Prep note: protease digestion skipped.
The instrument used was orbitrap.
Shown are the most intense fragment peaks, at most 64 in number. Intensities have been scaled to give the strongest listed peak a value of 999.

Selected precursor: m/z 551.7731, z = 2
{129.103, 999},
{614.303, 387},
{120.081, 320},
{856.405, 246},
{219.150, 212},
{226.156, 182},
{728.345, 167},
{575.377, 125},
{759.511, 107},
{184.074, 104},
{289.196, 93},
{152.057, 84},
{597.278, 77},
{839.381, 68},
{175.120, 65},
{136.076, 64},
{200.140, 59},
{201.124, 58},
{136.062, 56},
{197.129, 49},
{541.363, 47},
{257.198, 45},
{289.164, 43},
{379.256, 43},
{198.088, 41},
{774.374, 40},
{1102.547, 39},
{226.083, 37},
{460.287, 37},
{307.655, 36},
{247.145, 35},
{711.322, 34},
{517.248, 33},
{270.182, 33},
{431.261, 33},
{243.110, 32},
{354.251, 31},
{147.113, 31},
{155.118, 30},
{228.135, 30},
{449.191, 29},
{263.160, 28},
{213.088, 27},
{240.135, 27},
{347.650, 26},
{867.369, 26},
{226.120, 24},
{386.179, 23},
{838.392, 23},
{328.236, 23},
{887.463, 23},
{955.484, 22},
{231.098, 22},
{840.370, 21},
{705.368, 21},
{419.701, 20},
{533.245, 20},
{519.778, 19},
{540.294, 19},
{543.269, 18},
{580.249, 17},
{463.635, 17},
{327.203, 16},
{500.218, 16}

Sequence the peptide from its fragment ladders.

Charge 2+ and m/z 551.7731 put the neutral mass of the precursor at 1101.532 Da.

y-ion ladder, read starting at the C-terminus, from H2O plus a proton (19.018):
y1 175.120: +156.102 = R
y2 289.164: +114.044 = N
y4 517.248: +228.084 = a gap that could be M + P, or N + N
y5 614.303: +97.055 = P
y6 728.345: +114.042 = N
y7 856.405: +128.060 = Q
Taking the last y ion from MH+ leaves 246.13 = a gap that could be F + V

Combined: [246.13 Da]QNP[228.084 Da]NR. These steps give only the mass of each gap.

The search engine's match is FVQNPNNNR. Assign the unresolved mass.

246.13 Da is FV, whose residues add up to 246.137.
228.084 Da is NN, whose residues add up to 228.086.
Whole peptide: calculated 1101.532 Da, measured 1101.532.

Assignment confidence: near certain, 99%
Annotation: F immonium (120.081), y(1) (175.120), a(2) (219.150), b(2) (247.145), y(2) (289.164), y(5)++ (307.655), y(3)-NH3 (386.179), y(4)-NH3 (500.218), y(4) (517.248), y(5)-NH3 (597.278), y(5) (614.303), y(6)-NH3 (711.322), y(6) (728.345), y(7)-NH3 (839.381), y(7) (856.405), precursor (1102.547)